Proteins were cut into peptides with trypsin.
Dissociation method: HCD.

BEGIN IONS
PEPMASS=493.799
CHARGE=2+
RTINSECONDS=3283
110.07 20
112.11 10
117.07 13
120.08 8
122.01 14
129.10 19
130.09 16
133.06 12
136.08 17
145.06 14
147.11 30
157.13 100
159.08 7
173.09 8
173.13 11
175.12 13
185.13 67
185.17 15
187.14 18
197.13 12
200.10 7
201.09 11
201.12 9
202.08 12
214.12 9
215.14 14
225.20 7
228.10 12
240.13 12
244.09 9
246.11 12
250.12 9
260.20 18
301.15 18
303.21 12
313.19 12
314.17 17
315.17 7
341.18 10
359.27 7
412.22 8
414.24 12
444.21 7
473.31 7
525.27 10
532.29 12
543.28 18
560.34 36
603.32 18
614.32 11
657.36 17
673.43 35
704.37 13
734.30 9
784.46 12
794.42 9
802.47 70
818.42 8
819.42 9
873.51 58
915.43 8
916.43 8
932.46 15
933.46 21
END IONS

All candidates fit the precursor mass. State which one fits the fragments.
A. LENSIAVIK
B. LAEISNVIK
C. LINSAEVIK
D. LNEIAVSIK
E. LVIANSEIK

The answer is B.

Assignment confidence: high, 99%
Interpreted peaks: 147.11 -> y1, 260.20 -> y2, 359.27 -> y3, 473.31 -> y4, 560.34 -> y5, 673.43 -> y6, 802.47 -> y7, 873.51 -> y8, 185.13 -> b2, 314.17 -> b3, 129.10 -> y1-H2O, 130.09 -> y1-NH3, 784.46 -> y7-H2O, 157.13 -> a2, 173.09 -> internal AE-CO, 173.13 -> internal IS-CO, 201.09 -> internal AE, 201.12 -> internal IS, 202.08 -> internal SN, 214.12 -> internal NV, 301.15 -> internal SNV, 315.17 -> internal ISN, 414.24 -> internal ISNV, 444.21 -> internal EISN